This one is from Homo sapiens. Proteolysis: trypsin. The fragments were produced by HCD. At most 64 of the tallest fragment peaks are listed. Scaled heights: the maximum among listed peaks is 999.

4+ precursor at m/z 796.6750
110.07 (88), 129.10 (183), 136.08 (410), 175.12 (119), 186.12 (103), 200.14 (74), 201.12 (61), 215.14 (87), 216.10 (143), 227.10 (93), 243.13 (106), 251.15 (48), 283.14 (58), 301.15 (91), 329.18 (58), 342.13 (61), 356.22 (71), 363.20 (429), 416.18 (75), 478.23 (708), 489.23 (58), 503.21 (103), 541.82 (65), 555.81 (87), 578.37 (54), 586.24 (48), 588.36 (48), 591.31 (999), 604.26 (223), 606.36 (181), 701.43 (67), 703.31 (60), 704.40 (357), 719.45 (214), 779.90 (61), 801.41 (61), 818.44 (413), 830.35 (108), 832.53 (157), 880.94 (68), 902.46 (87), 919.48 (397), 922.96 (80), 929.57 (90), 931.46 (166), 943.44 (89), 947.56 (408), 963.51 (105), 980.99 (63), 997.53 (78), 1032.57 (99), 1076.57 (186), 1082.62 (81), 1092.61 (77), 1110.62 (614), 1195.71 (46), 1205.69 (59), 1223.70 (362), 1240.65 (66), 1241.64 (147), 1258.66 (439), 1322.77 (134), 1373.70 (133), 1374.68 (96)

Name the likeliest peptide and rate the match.
ELLLHLIDYLVTSDGKDPEITNLIN(deam)STR (confident)

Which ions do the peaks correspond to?
591.31  y5
478.23  y4
1110.62  b9
1258.66  y11
363.20  y3
818.44  y7
136.08  imm(Y)
947.56  b8
919.48  y8
1223.70  b10
704.40  y6
719.45  b6
1076.57  b19(2+)
606.36  b5
931.46  y17(2+)
832.53  b7
1241.64  y11-17
216.10  internal TN
1322.77  b11
1373.70  y12
175.12  y1
243.13  b2
963.51  b17(2+)
186.12  internal GK
1032.57  y9
227.10  internal PE
301.15  internal DGK
110.07  imm(H)
555.81  b9(2+)
215.14  a2
902.46  y8-17
1082.62  a9
1092.61  b9-18
416.18  internal DGKD
356.22  b3
880.94  y16(2+)
701.43  b6-18
1240.65  b22(2+)
980.99  y18(2+)
779.90  y14(2+)
201.12  internal VT
801.41  y7-17
342.13  internal DPE
1205.69  b10-18
329.18  internal ITN
578.37  a5
251.15  internal LH
1195.71  a10

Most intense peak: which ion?
It is y5 at m/z 591.31: the last 5 residues (INSTR), charge 1+.

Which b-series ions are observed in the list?
b2, b3, b5, b6, b7, b8, b9, b10, b11, b17, b19 and b22.

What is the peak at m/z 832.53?
m/z 832.53 is assigned as b7, that is, the first 7 residues (ELLLHLI), charge 1+.

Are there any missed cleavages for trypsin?
1 missed, following K16.